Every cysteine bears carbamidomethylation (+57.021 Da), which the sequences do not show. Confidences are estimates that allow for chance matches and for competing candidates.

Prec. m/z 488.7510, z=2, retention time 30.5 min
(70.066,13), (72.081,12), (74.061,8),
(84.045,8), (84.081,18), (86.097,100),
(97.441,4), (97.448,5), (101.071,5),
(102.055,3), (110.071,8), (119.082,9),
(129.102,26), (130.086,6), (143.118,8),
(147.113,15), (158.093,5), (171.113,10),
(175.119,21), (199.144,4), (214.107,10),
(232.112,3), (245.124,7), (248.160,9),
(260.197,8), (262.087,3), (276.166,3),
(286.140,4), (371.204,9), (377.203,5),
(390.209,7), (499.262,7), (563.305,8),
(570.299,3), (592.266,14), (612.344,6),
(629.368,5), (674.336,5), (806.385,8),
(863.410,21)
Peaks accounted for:
y1+: 147.113
y2+: 248.160
y3+: 377.203
y5+: 563.305
y7+: 806.385
y8+: 863.410
b2+: 171.113
b3+: 286.140
y1-H2O+: 129.102
y1-NH3+: 130.086
y6-NH3+: 674.336
a2+: 143.118
imm(V): 72.081
imm(T): 74.061
imm(E-H2O): 84.045
imm(K-NH3): 84.081
imm(L/I): 86.097
imm(Q): 101.071
imm(E): 102.055
Interpretation: LGDQSVETK
How sure: very high, 99%
Molecular formula: C40H69N11O17
Cleavages seen: 7 of 8
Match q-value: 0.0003

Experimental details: In terms of species, the sample is from Mus musculus. Proteins were subjected to digestion with trypsin. MS instrument: Q Exactive Plus | fragmentation: HCD.